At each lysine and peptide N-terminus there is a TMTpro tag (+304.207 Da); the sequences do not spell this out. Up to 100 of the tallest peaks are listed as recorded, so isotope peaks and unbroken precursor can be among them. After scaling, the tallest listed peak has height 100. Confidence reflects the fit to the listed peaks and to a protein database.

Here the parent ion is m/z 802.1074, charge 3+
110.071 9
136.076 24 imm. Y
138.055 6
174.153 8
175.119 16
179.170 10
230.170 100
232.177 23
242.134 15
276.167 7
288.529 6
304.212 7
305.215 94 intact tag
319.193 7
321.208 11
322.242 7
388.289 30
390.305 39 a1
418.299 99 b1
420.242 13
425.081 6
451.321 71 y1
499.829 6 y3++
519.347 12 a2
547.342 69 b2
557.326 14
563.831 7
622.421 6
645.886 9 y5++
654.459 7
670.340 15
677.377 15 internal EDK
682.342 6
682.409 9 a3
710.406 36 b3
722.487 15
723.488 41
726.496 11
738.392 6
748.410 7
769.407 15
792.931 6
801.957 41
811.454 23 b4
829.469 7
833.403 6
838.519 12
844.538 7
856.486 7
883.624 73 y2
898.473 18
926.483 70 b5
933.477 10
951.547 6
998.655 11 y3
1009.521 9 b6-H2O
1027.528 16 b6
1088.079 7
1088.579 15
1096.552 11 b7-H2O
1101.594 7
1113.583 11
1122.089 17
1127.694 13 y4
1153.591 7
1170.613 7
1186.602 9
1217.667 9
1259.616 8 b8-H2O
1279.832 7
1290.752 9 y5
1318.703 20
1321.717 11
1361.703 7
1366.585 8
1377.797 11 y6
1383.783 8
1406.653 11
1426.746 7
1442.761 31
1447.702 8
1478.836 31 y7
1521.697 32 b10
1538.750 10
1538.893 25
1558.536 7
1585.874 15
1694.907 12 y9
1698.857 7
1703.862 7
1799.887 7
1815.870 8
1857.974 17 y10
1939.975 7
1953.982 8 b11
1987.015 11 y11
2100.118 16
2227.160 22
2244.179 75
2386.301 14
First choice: LEYTDTSYEDKK
Conf.: 99%
Close rivals: none
Error: +0.5 ppm
Cleavages seen: 11 of 11
Observed mass: 2403.300 Da
Cleavage: one end was not made by the enzyme
Residues whose order the peaks leave open: none

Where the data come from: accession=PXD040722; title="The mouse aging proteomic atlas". The biological material was derived from Mus musculus. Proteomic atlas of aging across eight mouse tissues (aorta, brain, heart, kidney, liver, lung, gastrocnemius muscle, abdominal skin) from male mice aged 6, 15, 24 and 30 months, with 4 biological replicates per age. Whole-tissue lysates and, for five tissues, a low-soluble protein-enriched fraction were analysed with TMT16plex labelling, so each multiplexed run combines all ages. Sample details: strain: C57BL/6J; genotype: wild type; mixed in run: ages 6, 15, 24 and 30 months. Peptides were produced with trypsin as the protease. The mass spectrometer was Orbitrap Fusion Lumos.